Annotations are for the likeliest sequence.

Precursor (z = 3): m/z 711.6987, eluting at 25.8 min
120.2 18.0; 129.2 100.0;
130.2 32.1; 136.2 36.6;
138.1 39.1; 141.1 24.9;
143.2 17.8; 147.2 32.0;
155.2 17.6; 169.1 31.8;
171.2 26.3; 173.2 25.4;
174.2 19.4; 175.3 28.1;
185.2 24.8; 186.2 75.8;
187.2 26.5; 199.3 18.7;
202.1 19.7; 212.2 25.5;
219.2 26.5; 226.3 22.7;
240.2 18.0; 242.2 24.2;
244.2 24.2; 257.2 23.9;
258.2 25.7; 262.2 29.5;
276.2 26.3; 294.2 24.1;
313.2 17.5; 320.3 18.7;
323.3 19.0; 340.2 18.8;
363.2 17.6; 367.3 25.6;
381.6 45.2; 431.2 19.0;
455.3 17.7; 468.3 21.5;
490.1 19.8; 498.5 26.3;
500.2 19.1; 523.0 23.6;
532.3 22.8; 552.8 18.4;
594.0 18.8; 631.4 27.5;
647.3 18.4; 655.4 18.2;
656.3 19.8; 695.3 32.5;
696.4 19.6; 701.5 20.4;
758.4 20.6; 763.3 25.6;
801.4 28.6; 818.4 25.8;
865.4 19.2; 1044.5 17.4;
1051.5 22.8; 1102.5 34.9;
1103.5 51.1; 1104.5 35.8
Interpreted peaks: y1 +K (147.2); y2 +E (276.2); y7 (818.4); y9 +PE (1044.5); y9++ (523.0); y12++ +KDN (701.5); y13++ +L (758.4); b2 +AN (186.2); b3 +A (257.2); b11++ (594.0); y2-H2O (258.2); y7-NH3 (801.4); b2-NH3 (169.1); b3-NH3 (240.2); b4-H2O (340.2); y1-H2O or b3++ (129.2)
Proposed sequence: ANATAW(kyn)LKDNPETAKEIEK (85%)
Error: -0.3 ppm; Share of listed intensity explained: 30%; Backbone bonds with an ion: 9 of 18; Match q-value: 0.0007; Taxon: Escherichia coli; Order not fixed by the main ion series: A1-N2, T4-W6, K8-N10, T13-I17

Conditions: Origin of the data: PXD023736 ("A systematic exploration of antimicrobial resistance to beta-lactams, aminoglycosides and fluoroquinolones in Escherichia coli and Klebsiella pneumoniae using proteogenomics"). The sample derives from Escherichia coli. Experimental condition: material: cell pellet; medium: Mueller-Hinton II broth; time: overnight culture. Digestion was done with trypsin. Setup: Orbitrap Fusion Lumos, HCD. MS2 resolution: low (0.5 m/z tolerance).